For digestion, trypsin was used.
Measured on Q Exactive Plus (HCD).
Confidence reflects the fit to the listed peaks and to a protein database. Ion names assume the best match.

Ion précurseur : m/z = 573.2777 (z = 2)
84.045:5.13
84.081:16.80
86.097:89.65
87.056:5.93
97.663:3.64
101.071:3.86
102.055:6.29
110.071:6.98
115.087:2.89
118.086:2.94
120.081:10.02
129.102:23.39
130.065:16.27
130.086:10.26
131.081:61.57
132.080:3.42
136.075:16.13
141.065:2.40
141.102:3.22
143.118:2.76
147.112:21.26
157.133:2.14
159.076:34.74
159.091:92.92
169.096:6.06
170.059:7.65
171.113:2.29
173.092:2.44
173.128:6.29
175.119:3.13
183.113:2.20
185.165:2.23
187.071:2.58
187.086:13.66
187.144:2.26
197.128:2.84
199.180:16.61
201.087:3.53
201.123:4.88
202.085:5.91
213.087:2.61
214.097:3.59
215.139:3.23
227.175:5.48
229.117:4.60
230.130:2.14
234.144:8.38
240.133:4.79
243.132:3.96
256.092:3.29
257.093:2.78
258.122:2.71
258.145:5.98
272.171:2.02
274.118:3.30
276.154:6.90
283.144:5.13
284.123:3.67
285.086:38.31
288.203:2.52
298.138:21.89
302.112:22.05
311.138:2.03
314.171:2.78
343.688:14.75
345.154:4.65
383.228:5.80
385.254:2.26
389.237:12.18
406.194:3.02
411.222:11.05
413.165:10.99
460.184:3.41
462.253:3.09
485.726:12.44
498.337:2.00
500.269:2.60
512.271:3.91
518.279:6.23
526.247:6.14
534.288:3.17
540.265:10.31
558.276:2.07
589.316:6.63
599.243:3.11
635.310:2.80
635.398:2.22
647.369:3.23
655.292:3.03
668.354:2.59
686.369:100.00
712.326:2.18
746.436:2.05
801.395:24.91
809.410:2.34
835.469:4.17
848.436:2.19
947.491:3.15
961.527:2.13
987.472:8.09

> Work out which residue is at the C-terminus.
Lysine (K)

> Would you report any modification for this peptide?
No, there is none to report.

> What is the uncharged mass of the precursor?
1144.541 Da = 2 × (m/z − 1.00728).

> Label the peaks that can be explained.
  147.112 y1
  276.154 y2
  389.237 y3
  518.279 y4
  589.316 y5
  686.369 y6
  343.688 y6²⁺
  801.395 y7
  987.472 y8
  159.076 b2
  345.154 b3
  460.184 b4
  129.102 y1-H2O
  130.086 y1-NH3
  258.145 y2-H2O
  500.269 y4-H2O
  668.354 y6-H2O
  485.726 y8-NH3²⁺
  141.065 b2-H2O
  131.081 a2
  141.102 internal PA-CO
  169.096 internal PA
  173.092 internal AE-CO
  201.087 internal AE
  213.087 internal DP
  215.139 internal EI-CO
  230.130 internal AW-CO
  243.132 internal EI
  258.122 internal AW
  274.118 internal WD-CO
  284.123 internal DPA
  298.138 internal PAE
  302.112 internal WD
  314.171 internal AEI
  411.222 internal PAEI
  413.165 internal DPAE
  540.265 internal PAEIE
  84.045 Imm-E-H2O
  84.081 Imm-K-NH3
  86.097 Imm-L/I
  102.055 Imm-E
  159.091 Imm-W

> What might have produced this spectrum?
SAWDPAEIEK, probability 99%

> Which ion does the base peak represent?
It is y6 at m/z 686.369: the last 6 residues (PAEIEK), charge 1+.

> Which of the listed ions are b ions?
b2, b3 and b4.